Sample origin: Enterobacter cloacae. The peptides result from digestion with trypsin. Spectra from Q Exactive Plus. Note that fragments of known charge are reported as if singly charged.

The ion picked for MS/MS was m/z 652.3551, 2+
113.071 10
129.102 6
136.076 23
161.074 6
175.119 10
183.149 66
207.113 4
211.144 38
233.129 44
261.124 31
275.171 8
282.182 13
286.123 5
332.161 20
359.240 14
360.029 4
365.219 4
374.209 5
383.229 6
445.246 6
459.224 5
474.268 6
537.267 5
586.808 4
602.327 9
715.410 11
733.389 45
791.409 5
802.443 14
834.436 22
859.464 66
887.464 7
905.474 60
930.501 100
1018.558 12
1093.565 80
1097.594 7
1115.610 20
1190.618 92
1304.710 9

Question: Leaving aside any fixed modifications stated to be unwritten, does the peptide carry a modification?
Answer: No, none to report.

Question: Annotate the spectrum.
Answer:
y(1)	175.119
y(3)	359.240
y(4)	474.268
y(5)	602.327
y(6)	715.410
y(7)	802.443
y(8)	859.464
y(9)	930.501
y(10)	1093.565
y(11)	1190.618
b(2)	211.144
b(3)	374.209
b(4)	445.246
y(11)-H2O++	586.808
a(2)	183.149
internal PY-CO	233.129
internal PY	261.124
internal PYA	332.161
imm. Y	136.076

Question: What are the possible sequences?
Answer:
#1 IPYAGSLQDLAR, 0.99

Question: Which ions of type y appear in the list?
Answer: y1, y3, y4, y5, y6, y7, y8, y9, y10 and y11.